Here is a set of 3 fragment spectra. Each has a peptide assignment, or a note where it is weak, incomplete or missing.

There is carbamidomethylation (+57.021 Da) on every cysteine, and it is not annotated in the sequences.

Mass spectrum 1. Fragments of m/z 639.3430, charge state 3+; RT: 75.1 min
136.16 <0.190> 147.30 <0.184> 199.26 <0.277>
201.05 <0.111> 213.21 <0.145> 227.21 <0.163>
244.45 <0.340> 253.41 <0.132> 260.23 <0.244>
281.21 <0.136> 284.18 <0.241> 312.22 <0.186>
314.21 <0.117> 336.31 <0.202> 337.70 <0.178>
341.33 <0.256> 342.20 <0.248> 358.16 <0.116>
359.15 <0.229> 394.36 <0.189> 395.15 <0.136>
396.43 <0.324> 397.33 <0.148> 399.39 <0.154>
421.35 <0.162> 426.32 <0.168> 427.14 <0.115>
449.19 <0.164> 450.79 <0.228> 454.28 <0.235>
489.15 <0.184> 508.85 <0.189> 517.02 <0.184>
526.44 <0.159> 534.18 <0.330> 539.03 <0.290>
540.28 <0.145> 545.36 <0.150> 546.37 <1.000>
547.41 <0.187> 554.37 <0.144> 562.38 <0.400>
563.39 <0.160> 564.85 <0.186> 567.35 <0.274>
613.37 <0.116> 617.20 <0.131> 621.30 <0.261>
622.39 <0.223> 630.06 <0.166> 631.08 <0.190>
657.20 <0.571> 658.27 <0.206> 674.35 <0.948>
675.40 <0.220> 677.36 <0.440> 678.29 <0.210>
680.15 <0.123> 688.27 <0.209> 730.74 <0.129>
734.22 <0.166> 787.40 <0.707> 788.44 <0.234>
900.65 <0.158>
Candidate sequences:
1. WSLISLSNNNGKNVELK (tentative, 55%)
Fragment matches: 260.23: y2 | 359.15: a3 | 394.36: y7^2 or b7^2 | 787.40: y7 or b7

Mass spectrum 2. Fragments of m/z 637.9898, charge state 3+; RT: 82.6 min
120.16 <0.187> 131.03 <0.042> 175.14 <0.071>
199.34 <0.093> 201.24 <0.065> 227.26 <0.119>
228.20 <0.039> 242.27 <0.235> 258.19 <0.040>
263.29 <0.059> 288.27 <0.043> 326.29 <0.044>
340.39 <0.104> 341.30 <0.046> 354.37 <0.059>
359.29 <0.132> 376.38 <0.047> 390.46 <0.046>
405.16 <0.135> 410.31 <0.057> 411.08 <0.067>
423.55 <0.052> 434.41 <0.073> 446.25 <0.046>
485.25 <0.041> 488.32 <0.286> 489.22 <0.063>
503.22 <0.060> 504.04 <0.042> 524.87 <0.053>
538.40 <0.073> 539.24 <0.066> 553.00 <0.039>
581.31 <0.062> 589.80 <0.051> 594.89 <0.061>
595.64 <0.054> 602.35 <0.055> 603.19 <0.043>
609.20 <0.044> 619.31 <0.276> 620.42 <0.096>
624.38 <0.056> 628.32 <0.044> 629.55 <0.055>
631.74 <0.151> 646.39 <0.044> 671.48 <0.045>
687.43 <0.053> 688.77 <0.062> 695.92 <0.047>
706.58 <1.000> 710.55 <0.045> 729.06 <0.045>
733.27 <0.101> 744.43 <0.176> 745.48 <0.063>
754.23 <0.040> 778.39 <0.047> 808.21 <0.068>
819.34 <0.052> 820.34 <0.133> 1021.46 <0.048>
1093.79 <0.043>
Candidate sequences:
1. LQYPELFDSLSMEALR (confident, 99%)
Fragment matches: 120.16: immonium F | 175.14: y1 | 242.27: b2 | 288.27: y2 | 359.29: y3 | 405.16: b3 | 485.25: b4-NH3 | 488.32: y4 | 489.22: y4+i | 602.35: y5-NH3 | 619.31: y5 | 620.42: y5+i | 744.43: b6 | 745.48: b6+i | 1021.46: y9

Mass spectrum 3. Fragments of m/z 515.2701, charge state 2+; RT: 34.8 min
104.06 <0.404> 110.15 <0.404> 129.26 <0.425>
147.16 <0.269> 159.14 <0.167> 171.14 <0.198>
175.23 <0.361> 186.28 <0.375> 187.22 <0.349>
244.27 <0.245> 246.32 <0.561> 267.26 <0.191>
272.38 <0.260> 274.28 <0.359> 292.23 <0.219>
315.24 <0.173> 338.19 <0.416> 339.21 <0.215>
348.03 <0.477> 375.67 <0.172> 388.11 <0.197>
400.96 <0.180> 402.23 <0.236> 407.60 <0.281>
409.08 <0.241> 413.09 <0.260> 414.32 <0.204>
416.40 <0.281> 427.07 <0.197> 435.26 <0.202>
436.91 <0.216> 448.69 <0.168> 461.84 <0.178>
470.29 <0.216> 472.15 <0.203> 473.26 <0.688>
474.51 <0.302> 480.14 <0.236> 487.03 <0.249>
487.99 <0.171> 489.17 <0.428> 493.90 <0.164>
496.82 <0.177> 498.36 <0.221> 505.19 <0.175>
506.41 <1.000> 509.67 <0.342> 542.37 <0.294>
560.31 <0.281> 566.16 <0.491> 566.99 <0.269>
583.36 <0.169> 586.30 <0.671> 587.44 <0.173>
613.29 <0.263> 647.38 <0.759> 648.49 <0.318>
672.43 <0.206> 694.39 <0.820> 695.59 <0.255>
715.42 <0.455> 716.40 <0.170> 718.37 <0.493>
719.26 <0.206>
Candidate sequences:
1. ANEEIAQVR (confident, 99%)
Fragment matches: 175.23: y1 | 186.28: b2 | 274.28: y2 | 315.24: b3 | 402.23: y3 | 473.26: y4 | 506.41: precursor-H2O^2 | 586.30: y5 | 587.44: y5+i | 715.42: y6 | 716.40: y6+i

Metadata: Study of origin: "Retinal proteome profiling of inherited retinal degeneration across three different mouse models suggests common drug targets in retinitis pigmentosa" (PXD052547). Material from Mus musculus was analysed. enzyme=trypsin. The peptide ions were fragmented by HCD; the mass spectrometer was Orbitrap Fusion Lumos. The fragment scans are low resolution (about ±0.5 m/z).